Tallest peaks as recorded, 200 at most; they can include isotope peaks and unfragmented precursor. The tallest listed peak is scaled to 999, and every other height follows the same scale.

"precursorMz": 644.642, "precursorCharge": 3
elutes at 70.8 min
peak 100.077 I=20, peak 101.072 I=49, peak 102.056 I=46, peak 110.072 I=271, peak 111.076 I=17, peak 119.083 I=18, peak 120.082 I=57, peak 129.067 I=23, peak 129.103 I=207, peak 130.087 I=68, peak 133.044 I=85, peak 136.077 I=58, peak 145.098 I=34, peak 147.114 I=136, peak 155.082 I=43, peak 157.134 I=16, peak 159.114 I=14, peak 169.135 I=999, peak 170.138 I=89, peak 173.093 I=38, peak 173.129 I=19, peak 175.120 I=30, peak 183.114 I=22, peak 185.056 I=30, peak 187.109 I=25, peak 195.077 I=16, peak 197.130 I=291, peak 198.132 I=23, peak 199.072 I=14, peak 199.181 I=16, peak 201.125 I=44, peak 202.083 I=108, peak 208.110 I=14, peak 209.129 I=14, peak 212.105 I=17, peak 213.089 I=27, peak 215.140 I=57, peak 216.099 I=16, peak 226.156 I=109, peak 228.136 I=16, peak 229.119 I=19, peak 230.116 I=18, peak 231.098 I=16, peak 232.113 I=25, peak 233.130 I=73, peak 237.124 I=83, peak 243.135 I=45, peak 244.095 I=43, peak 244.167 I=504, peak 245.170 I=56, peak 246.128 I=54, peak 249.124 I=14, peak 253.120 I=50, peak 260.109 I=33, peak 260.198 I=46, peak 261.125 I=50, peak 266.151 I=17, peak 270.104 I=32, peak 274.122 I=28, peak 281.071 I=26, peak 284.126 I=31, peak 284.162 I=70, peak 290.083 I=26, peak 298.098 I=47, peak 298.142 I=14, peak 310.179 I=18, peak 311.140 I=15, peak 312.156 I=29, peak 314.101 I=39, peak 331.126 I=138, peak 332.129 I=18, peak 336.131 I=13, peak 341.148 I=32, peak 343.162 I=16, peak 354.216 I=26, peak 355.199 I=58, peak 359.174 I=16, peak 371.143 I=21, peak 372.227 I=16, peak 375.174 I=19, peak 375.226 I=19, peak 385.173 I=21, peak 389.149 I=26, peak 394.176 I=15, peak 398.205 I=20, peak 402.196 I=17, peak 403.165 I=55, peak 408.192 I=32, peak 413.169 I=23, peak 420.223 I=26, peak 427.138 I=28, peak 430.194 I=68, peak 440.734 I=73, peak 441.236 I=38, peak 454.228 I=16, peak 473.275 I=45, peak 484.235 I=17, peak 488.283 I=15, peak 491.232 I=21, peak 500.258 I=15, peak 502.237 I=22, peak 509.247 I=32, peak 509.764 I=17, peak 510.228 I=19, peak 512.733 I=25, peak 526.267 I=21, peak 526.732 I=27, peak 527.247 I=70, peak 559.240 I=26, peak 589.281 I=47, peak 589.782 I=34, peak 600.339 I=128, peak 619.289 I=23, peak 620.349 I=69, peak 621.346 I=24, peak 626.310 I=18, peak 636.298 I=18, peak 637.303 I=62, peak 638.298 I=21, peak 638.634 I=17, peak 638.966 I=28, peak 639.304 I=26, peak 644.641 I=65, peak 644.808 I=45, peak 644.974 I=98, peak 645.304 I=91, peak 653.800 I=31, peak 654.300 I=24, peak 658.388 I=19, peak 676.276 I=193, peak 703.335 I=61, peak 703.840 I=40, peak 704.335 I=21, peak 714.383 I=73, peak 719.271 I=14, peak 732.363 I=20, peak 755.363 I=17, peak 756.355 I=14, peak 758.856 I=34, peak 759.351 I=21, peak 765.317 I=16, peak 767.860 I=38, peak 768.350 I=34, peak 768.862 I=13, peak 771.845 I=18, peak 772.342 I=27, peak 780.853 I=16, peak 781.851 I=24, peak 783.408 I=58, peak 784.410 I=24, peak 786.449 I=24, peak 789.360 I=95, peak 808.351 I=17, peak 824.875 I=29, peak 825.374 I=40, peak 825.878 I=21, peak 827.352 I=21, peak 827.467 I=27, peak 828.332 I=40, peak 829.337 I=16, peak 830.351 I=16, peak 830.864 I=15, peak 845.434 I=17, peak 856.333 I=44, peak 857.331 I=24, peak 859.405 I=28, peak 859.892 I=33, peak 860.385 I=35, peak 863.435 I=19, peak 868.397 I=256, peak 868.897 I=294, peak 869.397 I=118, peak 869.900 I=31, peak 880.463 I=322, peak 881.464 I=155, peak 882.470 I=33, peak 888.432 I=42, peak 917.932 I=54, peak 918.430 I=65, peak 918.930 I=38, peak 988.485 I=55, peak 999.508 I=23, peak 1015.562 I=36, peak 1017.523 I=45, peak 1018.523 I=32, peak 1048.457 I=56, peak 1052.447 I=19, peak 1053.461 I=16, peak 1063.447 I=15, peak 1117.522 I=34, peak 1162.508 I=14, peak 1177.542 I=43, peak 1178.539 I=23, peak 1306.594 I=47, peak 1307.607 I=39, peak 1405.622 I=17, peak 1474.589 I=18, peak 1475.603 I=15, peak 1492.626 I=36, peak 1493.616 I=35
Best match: PVSNQ[+0.9840]VEC[+57.0215]HPYFTQPK
Probability correct: 85%
Next best: PVSN[+0.9840]QVEC[+57.0215]HPYFTQPK (10%)
Theoretical neutral mass: 1930.8883 Da; Matched intensity: 70%; Bonds covered: 15 of 15; From protein: Aldo-keto reductase family 1 member D1 (AKR1D1, P51857); Species: Homo sapiens; Order not shown by the fragments: none
Peaks accounted for under the best match: 169.135 is a2, 244.167 is y2, 880.463 is y7, 868.897 is y14²⁺+i, 197.130 is b2, 110.072 is Imm-H, 868.397 is y14²⁺, 129.103 is y1-H2O, 881.464 is y7+i, 331.126 is int(SNQ[+0.9840]), 147.114 is y1, 869.397 is y14²⁺+2i, 226.156 is y2-H2O, 202.083 is int(SN), 644.974 is precursor³⁺+i, 645.304 is precursor³⁺+2i, 170.138 is a2+i, 133.044 is Imm-C(cam), 440.734 is y7²⁺, 233.130 is int(PY-CO), 284.162 is b3, 527.247 is b5, 620.349 is y5, 130.087 is y1-NH3, 430.194 is int(VSNQ[+0.9840]), 644.641 is precursor³⁺, 918.430 is y15²⁺+i, 637.303 is int(PYFTQ), 703.335 is y11²⁺, 136.077 is Imm-Y, 355.199 is y3-NH3, 783.408 is y6, 120.082 is Imm-F, 245.170 is y2+i, 917.932 is y15²⁺, 261.125 is int(PY), 101.072 is Imm-Q, 298.098 is int(C[+57.0215]H), 1306.594 is y10, 589.281 is y9²⁺, 102.056 is Imm-E, 1017.523 is y8, 473.275 is y4, 201.125 is int(Q[+0.9840]V-CO), 244.095 is int(NQ[+0.9840]), 1177.542 is y9, 825.374 is y13²⁺+i, 703.840 is y11²⁺+i, 1307.607 is y10+i, 918.930 is y15²⁺+2i, 441.236 is y7²⁺+i, 767.860 is y12²⁺, 758.856 is y12-H2O²⁺, 589.782 is y9²⁺+i, 859.892 is y14-NH3²⁺, 882.470 is y7+2i, 1018.523 is y8+i, 408.192 is int(PYF), 270.104 is int(C[+57.0215]H-CO), 653.800 is y10²⁺, 869.900 is y14²⁺+3i, 824.875 is y13²⁺, 638.966 is precursor-NH3³⁺, 772.342 is b13-NH3²⁺, 526.732 is b9²⁺, 354.216 is y3-H2O, 639.304 is precursor-NH3³⁺+i, 389.149 is int(VEC[+57.0215]), 290.083 is int(EC[+57.0215]), 187.109 is int(VS), 654.300 is y10²⁺+i, 784.410 is y6+i, 198.132 is b2+i, 999.508 is y8-H2O, 1178.539 is y9+i, 759.351 is y12-H2O²⁺+i, 371.143 is int(VEC[+57.0215]-H2O), 825.878 is y13²⁺+2i, 398.205 is b4, 229.119 is int(Q[+0.9840]V), 1052.447 is b9, 863.435 is y7-NH3, 510.228 is b5-NH3, 230.116 is int(TQ), 332.129 is int(SNQ[+0.9840])+i, 771.845 is b13-H2O²⁺, 266.151 is b3-H2O, 111.076 is Imm-H+i, 755.363 is b7, 212.105 is int(TQ-H2O), 343.162 is int(NQ[+0.9840]V), 228.136 is y4-H2O²⁺, 372.227 is y3, 216.099 is int(NQ[+0.9840]-CO), 780.853 is b13²⁺, 311.140 is int(YF), 500.258 is y8-H2O²⁺, 159.114 is int(VS-CO), 249.124 is int(FT)

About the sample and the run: The sample analysed here came from Homo sapiens. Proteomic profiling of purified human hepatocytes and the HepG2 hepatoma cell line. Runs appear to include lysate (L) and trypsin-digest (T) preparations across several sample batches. Conditions of this sample: method: Q Exactive, LC-MS/MS. Enzyme used for proteolysis: trypsin. Fragmented by HCD.